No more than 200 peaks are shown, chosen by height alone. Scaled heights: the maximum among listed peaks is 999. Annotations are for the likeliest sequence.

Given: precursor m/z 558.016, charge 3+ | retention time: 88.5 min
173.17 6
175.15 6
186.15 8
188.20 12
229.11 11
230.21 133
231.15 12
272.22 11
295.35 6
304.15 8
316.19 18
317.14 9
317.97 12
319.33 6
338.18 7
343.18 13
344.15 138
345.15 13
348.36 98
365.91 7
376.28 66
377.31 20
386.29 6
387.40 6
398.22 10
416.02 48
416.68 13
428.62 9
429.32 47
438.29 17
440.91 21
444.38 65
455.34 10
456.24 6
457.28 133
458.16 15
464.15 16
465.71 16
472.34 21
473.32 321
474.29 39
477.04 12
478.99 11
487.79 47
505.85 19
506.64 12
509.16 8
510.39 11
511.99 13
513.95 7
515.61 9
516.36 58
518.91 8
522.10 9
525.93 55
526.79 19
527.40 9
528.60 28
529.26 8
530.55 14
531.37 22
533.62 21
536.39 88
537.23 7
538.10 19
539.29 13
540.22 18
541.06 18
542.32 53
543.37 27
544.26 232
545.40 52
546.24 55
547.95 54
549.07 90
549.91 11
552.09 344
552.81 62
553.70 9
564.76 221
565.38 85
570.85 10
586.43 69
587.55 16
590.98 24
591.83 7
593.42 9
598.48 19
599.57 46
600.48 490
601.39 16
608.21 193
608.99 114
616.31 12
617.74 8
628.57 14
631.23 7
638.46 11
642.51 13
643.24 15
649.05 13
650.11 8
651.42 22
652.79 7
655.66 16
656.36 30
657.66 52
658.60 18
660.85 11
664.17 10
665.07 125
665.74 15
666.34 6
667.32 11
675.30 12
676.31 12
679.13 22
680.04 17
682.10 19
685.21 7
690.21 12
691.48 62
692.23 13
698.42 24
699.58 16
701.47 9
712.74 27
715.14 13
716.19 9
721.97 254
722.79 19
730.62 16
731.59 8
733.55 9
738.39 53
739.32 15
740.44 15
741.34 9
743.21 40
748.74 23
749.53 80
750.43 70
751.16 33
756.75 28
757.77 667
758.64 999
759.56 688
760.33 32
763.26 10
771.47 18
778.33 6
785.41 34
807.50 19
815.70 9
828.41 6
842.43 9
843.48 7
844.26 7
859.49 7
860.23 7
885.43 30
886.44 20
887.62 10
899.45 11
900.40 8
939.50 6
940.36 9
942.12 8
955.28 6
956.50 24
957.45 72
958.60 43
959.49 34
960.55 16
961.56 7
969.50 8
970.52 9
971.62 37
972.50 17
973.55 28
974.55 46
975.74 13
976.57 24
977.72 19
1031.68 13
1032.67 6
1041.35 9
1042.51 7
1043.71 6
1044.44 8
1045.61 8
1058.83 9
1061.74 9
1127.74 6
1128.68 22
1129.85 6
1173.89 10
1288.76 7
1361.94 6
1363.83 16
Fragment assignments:
376.28	y1
473.32	y2
444.38	y4^2
974.55	y5
487.79	y5^2
1128.68	y7
564.76	y7^2
608.21	y8^2
665.07	y9^2
344.15	b1
457.28	b2
544.26	b3
698.42	b5
785.41	b6
600.48	b8^2
429.32	a2
552.09	precursor-H2O^3
377.31	y1 iso1
458.16	b2 iso1
474.29	y2 iso1
545.40	b3 iso1
975.74	y5 iso1
1129.85	y7 iso1
Best hit: (+229.16)-NLSPGSGK(+229.16)PK(+229.16) (0.99)
Mods: a TMT 6/10/11-plex tag on the N-terminus, a TMT 6/10/11-plex tag on K8 and a TMT 6/10/11-plex tag on K10; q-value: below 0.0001; Protein: Glycine N-acyltransferase (Glyat, Q5PQT3); Location: 152-161; Precursor neutral mass: 1671.026 Da

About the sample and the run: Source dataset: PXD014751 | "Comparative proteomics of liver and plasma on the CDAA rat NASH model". The origin of the sample is Rattus norvegicus. Enzyme used for proteolysis: trypsin. Fragmentation was carried out by CID, with Orbitrap Fusion Lumos as the instrument. MS2 resolution: low (0.5 m/z tolerance).